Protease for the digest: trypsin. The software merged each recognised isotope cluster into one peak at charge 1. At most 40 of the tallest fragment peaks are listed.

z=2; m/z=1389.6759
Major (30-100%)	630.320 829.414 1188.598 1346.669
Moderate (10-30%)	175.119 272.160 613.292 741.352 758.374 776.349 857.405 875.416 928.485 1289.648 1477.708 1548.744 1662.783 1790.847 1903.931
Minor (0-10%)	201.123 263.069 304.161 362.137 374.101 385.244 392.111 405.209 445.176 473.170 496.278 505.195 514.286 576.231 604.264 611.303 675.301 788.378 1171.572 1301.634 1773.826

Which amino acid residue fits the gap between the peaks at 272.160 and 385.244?
Gap 113.084: leucine or isoleucine (L/I), residue mass 113.084.

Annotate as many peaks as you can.
y1 175.119, b2 201.123, int M[Oxidation]D 263.069, b3 272.160, y2 304.161, int M[Oxidation]DV 362.137, int EM[Oxidation]D-H2O 374.101, b4 385.244, int EM[Oxidation]D 392.111, y3 405.209, b5-H2O 496.278, int LEM[Oxidation]D 505.195, b5 514.286, y5-NH3 613.292, y5 630.320, y6-NH3 741.352, y6 758.374, b7 776.349, y7 829.414, b8-H2O 857.405, b8 875.416, y8 928.485, y10-NH3 1171.572, y10 1188.598, y11 1289.648, b12 1301.634, y12 1346.669, y13 1477.708, y14 1548.744, y15 1662.783, y16-NH3 1773.826, y16 1790.847, y17 1903.931

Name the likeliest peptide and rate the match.
SLALEM[Oxidation]DVIQNAMGTPYVAQPQTER
Match confidence: very strong, 99%
Other contenders: none found

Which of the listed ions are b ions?
b2, b3, b4, b5, b7, b8 and b12.

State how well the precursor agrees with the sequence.
The calculated m/z is 1389.6755, so the error is +0.3 ppm.

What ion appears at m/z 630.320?
m/z 630.320 is y5: the last 5 residues (PQTER), charge 1+.

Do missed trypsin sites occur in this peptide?
The peptide contains none.